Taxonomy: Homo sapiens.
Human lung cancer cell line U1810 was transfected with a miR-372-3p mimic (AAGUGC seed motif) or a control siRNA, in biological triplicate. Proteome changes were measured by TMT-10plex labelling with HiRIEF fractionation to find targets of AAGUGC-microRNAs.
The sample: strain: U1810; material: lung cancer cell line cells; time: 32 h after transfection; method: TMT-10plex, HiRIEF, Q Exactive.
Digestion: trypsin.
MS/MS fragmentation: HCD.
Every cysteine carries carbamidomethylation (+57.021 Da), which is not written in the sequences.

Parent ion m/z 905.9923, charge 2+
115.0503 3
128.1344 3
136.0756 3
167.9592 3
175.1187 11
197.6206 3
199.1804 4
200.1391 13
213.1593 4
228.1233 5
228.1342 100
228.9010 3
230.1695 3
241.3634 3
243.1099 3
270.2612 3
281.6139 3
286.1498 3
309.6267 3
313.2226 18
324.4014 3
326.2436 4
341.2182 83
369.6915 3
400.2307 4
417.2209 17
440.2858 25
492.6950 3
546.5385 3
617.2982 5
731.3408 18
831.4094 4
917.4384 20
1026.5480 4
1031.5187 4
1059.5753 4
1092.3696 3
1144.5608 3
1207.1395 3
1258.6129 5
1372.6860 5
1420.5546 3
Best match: (carb)-ALIVLNNLSVNAENQR
Confidence in the match: 0.99
Next best: none close
Modified residues: carbamylation on the N-terminus; Molecular formula: C76H131N25O26; Calculated monoisotopic mass: 1809.9697 Da; Precursor mass error: +0.2 ppm; Share of listed intensity explained: 80%; Bonds covered: 11 of 15; Protein: Armadillo repeat-containing X-linked protein 3 (ARMCX3, Q9UH62); Protein's organism: Homo sapiens; Observed mass: 1809.970 Da; Stretches of unproven order: N7-L8, S9-V10, A12-E13, N14-Q15
Fragment ions: 175.1187 (y1); 417.2209 (y3); 617.2982 (y5); 731.3408 (y6); 917.4384 (y8); 1144.5608 (y10); 1258.6129 (y11); 115.0503 (b1); 228.1342 (b2); 341.2182 (b3); 440.2858 (b4); 286.1498 (y2-NH3); 200.1391 (a2); 313.2226 (a3); 213.1593 (internal-IV); 243.1099 (internal-NQ); 326.2436 (internal-LIV)